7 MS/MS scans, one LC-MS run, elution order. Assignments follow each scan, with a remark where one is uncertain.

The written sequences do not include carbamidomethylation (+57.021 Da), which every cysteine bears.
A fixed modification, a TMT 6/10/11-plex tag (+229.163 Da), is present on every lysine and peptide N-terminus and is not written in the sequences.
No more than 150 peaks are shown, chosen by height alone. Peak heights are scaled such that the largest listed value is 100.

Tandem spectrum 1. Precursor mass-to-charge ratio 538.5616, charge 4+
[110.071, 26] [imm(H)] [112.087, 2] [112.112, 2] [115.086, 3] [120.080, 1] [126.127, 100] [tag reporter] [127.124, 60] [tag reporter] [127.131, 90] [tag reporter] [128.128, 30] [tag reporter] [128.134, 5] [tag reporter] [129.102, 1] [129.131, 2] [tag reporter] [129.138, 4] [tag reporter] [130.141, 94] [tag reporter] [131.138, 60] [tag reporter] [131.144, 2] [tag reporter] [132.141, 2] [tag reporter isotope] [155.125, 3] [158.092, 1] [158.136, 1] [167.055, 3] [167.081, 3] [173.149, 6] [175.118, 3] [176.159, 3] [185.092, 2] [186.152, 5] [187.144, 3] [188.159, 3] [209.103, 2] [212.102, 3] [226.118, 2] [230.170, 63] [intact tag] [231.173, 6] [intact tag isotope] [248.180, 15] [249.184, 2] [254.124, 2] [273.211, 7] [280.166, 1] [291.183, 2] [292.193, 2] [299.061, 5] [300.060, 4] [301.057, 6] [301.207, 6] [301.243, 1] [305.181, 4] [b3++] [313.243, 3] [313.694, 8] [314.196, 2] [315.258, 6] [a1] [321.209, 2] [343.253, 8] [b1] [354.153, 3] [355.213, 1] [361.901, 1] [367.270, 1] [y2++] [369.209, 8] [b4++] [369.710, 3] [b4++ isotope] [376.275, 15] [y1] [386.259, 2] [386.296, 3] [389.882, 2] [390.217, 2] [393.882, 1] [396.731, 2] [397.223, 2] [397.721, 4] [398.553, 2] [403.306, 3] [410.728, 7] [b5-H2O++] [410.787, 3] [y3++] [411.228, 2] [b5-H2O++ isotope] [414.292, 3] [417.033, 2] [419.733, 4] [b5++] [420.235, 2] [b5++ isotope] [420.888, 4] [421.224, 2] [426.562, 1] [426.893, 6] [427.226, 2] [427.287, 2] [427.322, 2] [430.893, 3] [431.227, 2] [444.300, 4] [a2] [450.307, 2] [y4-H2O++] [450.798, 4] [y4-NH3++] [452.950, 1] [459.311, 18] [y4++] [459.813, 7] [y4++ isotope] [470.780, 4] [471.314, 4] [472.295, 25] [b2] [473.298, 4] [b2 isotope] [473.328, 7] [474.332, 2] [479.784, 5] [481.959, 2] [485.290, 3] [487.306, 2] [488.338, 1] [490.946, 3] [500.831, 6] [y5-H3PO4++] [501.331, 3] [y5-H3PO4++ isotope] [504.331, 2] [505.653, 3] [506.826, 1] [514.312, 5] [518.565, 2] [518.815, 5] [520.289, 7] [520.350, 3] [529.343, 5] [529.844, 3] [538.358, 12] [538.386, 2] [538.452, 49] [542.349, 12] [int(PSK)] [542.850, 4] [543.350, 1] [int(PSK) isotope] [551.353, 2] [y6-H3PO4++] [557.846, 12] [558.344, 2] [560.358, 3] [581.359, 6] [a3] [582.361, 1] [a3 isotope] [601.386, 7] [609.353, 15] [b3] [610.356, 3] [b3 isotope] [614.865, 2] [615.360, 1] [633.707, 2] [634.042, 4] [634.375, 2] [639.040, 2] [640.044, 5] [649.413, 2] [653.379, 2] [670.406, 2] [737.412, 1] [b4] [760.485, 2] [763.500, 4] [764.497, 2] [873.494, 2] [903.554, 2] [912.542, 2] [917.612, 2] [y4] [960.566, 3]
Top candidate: IEHQTITT(ph)PSKK isolated at M+1 - fair, 80%; else IEHQT(ph)ITTPSKK isolated at M+1 - speculative, 5%
Localization is not certain.
Taxon: Homo sapiens

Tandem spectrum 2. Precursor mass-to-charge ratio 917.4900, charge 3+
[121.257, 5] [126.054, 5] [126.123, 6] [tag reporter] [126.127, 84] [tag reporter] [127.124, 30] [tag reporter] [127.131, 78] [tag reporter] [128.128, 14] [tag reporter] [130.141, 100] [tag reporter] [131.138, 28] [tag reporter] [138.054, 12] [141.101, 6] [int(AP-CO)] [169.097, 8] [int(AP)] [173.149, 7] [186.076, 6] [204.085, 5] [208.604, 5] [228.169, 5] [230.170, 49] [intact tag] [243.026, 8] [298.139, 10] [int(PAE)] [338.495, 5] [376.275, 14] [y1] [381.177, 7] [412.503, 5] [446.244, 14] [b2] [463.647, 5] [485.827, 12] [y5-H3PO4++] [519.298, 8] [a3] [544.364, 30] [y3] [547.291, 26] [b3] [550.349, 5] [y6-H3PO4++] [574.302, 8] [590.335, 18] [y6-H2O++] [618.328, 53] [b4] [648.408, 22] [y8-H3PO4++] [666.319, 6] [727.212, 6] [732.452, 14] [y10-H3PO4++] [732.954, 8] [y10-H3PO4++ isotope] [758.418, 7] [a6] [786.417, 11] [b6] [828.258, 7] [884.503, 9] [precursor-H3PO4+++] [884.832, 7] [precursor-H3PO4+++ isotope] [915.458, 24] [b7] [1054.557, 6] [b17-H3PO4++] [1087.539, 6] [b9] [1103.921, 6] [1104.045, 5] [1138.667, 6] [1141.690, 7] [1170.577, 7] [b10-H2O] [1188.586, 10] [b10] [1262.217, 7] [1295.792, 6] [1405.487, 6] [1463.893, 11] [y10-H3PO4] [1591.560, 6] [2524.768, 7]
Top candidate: SETAPAETATPAPVEKS(ph)PAK isolated at M+1 - firm, 99%
Mods: phosphorylation on S17; Monoisotopic mass: 2748.4555 Da; Taxon: Homo sapiens

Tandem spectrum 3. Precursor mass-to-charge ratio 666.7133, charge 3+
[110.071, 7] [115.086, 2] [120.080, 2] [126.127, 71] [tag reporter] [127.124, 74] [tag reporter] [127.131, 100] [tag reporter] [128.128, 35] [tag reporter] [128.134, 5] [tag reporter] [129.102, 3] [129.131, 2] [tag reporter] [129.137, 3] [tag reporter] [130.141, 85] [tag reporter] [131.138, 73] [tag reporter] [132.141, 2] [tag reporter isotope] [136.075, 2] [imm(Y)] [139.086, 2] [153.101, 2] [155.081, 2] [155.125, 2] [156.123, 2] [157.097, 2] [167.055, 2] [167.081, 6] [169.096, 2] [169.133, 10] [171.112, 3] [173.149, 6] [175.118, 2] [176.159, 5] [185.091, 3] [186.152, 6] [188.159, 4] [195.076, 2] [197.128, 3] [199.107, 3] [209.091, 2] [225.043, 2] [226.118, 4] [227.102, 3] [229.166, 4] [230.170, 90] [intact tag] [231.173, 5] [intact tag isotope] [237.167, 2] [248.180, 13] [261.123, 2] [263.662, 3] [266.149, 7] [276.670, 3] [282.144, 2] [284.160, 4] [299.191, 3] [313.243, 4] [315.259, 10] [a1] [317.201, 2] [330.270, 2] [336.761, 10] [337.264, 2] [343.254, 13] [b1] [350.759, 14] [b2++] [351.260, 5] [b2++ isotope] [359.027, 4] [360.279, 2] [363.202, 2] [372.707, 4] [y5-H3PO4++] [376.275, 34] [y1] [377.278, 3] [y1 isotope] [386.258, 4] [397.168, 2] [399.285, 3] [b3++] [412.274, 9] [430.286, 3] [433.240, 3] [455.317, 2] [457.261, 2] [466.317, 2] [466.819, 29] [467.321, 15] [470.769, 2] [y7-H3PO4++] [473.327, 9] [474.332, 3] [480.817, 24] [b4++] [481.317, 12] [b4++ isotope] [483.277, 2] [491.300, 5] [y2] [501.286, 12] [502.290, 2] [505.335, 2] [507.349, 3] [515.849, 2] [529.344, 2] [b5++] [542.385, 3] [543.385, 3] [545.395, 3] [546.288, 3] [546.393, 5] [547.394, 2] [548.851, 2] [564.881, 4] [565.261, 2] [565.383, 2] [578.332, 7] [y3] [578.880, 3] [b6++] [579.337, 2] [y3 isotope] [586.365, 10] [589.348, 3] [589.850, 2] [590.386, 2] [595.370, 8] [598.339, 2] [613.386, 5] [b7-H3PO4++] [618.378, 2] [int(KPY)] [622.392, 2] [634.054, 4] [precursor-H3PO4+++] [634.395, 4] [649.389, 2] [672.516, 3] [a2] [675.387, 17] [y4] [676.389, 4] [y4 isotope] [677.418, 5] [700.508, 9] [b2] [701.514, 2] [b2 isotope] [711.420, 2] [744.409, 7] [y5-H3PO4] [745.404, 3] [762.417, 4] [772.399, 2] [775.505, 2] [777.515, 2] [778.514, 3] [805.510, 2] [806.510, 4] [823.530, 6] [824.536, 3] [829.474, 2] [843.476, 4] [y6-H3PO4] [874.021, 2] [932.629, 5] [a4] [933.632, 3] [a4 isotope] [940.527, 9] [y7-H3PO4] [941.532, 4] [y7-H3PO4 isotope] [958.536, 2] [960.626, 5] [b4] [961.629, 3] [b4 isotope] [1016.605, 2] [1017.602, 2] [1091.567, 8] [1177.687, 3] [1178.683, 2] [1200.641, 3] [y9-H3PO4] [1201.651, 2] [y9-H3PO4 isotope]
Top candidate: LKPYPVS(ph)PSDK - firm, 99%
Mods: phosphorylation on S7; Monoisotopic mass: 1997.1207 Da; Taxon: Homo sapiens

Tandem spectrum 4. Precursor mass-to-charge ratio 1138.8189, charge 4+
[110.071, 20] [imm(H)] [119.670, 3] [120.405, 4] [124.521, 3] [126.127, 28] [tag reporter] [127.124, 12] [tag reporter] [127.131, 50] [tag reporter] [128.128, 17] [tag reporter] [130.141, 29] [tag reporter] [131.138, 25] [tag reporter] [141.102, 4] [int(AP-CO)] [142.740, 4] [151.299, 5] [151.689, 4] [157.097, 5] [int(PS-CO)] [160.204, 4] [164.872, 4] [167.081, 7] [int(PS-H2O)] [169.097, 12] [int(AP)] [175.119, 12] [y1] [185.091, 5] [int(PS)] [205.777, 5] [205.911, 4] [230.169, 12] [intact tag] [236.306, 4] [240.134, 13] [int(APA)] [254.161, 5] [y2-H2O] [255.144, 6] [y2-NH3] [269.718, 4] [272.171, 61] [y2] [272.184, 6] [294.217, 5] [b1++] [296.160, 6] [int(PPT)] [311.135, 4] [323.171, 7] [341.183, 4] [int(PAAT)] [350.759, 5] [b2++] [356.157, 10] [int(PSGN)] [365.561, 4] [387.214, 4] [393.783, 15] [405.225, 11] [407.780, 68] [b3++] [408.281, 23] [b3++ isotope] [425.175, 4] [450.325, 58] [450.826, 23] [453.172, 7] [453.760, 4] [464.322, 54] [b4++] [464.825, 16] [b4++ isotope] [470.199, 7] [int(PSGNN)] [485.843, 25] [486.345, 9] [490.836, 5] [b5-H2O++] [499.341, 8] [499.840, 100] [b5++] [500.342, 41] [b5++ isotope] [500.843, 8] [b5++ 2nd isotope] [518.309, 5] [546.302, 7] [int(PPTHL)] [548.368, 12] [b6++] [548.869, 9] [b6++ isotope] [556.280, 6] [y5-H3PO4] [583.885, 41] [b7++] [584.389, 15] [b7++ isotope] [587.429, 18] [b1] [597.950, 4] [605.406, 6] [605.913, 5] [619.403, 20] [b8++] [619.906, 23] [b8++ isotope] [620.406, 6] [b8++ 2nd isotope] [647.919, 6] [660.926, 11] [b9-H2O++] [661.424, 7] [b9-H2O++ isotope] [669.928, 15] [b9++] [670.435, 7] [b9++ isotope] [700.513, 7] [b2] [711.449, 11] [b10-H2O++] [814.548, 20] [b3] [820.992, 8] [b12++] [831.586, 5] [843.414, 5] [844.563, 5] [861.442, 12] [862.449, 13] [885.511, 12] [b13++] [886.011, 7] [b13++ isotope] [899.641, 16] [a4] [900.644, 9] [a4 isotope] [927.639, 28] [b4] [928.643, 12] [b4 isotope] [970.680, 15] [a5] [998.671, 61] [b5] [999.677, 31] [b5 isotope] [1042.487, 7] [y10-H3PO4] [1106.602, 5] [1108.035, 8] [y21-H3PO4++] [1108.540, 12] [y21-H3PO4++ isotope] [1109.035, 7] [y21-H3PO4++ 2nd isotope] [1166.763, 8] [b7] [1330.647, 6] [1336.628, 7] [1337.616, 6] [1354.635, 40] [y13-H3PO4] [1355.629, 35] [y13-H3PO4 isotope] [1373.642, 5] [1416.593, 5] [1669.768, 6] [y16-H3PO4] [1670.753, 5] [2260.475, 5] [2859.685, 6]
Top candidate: KLNLAPAATTSNEPSGNNPPTHLSLDPTNAENTASQS(ph)PR isolated at M+1 - fair, 80%; else KLNLAPAATTSNEPSGNNPPTHLSLDPTNAENTAS(ph)QSPR isolated at M+1 - speculative, 5%
Localization is not certain.
Taxon: Homo sapiens

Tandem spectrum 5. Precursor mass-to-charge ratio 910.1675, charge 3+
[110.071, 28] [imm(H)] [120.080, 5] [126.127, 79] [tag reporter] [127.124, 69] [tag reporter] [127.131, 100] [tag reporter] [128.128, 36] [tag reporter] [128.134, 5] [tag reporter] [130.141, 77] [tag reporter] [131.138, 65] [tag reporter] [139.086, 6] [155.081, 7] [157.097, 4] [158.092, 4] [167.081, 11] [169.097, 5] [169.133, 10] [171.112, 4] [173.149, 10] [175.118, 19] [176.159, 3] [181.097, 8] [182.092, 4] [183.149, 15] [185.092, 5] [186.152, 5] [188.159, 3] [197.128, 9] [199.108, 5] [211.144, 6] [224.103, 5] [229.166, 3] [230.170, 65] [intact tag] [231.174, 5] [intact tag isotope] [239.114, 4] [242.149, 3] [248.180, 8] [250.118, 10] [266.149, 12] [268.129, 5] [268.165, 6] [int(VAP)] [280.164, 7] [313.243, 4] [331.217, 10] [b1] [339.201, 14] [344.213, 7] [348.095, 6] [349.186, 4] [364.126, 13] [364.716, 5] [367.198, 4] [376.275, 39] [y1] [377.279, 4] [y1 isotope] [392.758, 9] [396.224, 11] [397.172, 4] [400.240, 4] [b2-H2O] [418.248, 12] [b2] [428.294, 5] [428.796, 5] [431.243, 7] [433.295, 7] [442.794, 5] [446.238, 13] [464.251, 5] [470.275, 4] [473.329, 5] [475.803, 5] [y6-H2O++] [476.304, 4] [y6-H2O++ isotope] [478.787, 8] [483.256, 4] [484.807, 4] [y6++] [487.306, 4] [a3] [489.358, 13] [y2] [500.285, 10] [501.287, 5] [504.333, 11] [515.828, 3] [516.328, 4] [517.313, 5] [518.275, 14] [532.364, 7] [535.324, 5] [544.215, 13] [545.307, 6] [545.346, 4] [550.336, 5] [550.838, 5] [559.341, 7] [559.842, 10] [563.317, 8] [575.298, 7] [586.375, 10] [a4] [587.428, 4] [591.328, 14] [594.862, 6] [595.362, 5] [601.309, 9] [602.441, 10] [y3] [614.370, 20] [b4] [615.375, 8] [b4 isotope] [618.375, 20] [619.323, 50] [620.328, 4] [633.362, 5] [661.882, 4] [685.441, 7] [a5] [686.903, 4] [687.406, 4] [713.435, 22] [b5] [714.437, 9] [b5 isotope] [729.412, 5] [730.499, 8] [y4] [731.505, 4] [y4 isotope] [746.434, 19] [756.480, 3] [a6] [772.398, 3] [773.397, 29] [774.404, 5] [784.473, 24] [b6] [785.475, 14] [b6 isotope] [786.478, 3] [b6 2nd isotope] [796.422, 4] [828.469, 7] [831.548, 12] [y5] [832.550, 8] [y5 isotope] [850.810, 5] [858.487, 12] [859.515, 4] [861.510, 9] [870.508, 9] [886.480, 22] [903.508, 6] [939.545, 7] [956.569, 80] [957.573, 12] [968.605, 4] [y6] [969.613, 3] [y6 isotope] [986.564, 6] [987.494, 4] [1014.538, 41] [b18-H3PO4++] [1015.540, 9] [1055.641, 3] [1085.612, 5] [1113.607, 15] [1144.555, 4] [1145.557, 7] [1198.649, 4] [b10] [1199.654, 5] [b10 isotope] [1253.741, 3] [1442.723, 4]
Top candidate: TSPVVAPTSEPSS(ph)PLHTQLLK isolated at M+1 - tentative, 50%; else TSPVVAPTSEPS(ph)SPLHTQLLK isolated at M+1 - speculative, 20%; else TSPVVAPTS(ph)EPSSPLHTQLLK isolated at M+1 - speculative, 15%; else TSPVVAPT(ph)SEPSSPLHTQLLK isolated at M+1 - speculative, 10%
Localization is not certain.
Taxon: Homo sapiens

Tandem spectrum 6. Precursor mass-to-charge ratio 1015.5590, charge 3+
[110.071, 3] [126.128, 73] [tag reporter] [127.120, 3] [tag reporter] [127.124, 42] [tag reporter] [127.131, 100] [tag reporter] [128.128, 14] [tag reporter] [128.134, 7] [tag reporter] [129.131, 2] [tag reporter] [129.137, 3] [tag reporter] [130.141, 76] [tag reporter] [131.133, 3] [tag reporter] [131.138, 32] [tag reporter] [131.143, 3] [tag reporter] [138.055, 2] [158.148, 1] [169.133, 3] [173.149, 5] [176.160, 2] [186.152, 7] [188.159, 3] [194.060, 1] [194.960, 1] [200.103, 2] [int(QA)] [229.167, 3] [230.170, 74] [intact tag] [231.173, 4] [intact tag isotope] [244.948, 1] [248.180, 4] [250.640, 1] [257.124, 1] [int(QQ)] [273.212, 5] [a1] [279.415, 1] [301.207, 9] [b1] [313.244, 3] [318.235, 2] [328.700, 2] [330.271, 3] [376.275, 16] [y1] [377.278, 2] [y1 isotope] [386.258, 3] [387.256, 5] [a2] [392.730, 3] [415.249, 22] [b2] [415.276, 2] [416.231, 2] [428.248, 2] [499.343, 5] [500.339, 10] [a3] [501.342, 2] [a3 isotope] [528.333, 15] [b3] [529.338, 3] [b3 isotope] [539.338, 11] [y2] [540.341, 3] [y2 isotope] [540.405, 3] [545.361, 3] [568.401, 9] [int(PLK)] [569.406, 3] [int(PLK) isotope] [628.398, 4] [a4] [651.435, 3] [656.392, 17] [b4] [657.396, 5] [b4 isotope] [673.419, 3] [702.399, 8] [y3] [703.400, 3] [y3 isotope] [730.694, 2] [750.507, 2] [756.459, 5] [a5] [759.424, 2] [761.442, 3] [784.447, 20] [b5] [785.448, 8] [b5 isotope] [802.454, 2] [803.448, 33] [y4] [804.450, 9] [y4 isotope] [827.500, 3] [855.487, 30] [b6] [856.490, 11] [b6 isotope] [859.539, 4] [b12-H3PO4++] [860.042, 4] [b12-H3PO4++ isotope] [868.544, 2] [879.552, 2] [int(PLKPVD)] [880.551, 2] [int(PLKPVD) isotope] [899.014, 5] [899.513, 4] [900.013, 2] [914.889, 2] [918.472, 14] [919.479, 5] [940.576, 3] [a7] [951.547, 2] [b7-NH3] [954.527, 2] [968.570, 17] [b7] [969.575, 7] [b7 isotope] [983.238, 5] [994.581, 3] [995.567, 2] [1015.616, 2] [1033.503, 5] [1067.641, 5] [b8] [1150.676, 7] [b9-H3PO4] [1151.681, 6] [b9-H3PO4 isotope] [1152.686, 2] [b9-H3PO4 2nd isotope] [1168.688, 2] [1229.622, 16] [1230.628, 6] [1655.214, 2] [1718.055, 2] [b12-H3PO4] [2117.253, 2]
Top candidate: ANLQQAIVT(ph)PLKPVDNTYYK isolated at M+1 - tentative, 40%; else ANLQQAIVTPLKPVDN(deam)T(ph)YYK - speculative, 30%; else ANLQQAIVTPLKPVDNT(ph)YYK isolated at M+1 - speculative, 25%
Taxon: Homo sapiens

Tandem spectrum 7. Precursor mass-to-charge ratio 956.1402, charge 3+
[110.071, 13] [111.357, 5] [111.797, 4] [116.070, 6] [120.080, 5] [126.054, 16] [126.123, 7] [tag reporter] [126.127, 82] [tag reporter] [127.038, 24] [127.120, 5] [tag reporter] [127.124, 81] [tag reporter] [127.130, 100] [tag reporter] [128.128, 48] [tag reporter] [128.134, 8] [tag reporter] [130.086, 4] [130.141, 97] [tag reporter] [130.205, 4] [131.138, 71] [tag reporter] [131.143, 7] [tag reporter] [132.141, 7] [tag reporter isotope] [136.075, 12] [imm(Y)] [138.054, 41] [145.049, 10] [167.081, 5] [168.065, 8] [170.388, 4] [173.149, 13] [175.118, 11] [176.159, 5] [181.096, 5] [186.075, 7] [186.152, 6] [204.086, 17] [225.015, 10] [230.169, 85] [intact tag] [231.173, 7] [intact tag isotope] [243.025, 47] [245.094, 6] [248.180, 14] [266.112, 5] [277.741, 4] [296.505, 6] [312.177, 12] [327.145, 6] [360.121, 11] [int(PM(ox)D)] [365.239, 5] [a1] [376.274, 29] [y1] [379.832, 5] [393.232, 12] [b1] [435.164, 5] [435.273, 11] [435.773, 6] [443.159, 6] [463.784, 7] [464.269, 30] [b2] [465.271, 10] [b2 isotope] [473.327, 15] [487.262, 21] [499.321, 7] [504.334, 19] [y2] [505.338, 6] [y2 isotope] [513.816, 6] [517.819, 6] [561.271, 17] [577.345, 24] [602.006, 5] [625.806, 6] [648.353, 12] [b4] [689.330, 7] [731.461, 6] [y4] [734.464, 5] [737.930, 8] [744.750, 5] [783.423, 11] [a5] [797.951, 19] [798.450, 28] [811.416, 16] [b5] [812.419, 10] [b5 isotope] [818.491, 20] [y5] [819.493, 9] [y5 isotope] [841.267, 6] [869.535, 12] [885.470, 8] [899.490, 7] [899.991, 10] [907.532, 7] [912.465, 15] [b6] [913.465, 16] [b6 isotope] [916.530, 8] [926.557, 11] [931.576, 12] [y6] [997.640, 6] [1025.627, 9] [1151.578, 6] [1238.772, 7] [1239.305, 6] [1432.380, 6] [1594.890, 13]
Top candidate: YAPSYTPS(ph)APM(ox)DTNLLSNIQK isolated at M+1 - tentative, 55%; else YAPSYTPSAPM(ox)DT(ph)NLLSNIQK isolated at M+1 - speculative, 20%; else YAPSYTPS(ph)APM(ox)DTN(deam)LLSNIQK - speculative, 15%; else YAPSYT(ph)PSAPM(ox)DTNLLSNIQK isolated at M+1 - speculative, 5%
Taxon: Homo sapiens

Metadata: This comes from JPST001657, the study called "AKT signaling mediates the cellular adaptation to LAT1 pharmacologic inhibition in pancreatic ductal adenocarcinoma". The sample comes from Homo sapiens. Proteolysis: trypsin. The mass spectrometer was Q Exactive.